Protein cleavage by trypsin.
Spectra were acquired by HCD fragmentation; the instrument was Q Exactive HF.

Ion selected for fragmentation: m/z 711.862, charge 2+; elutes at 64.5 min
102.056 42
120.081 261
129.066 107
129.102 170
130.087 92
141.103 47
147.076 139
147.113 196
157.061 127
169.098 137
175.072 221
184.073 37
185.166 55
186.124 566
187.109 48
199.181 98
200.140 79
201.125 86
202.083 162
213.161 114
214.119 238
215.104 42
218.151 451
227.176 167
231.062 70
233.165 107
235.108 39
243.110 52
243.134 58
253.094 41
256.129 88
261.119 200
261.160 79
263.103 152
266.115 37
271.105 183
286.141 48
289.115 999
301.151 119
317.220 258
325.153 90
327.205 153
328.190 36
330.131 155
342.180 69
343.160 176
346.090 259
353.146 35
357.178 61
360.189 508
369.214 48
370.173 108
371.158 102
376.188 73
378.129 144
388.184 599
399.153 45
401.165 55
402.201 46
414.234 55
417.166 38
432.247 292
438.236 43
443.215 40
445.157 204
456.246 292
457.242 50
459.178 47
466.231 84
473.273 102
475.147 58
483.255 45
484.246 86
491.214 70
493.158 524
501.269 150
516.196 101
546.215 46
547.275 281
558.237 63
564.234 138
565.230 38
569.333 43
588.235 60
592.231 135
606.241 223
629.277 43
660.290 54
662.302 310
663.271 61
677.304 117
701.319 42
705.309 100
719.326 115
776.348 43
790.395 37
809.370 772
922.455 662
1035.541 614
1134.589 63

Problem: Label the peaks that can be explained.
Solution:
120.08: Imm-F
129.10: y1-H2O
130.09: y1-NH3
147.08: a2
147.11: y1
157.06: b2-H2O
175.07: b2
184.07: SN-H2O internal
185.17: VL-CO internal
186.12: NV-CO internal
187.11: DV-CO internal
199.18: LL-CO internal
200.14: y2-H2O
201.13: y2-NH3
202.08: SN internal
213.16: VL internal
214.12: NV internal
215.10: DV internal
218.15: y2
227.18: LL internal
231.06: DD internal
233.17: LF-CO internal
235.11: FD-CO internal
261.12: a3
261.16: LF internal
263.10: FD internal
271.11: b3-H2O
286.14: DVA internal
289.12: b3
301.15: SNV internal
317.22: y3
327.21: NVL internal
330.13: DDV internal
346.09: DDD internal
360.19: a4
370.17: b4-H2O
371.16: b4-NH3
376.19: LFD internal
378.13: FDD internal
388.18: b4
401.17: DDVA internal
414.23: y4-H2O
432.25: y4
445.16: DDDV internal
473.27: a5
483.26: b5-H2O
484.25: b5-NH3
491.21: LFDD internal
493.16: FDDD internal
501.27: b5
547.28: y5
662.30: y6
809.37: y7
922.46: y8
1035.54: y9

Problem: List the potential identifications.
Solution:
1) SSNVLLFDDDVAK, almost certain

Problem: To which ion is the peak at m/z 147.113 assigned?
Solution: m/z 147.113 = y1; the last residue (K), charge 1+.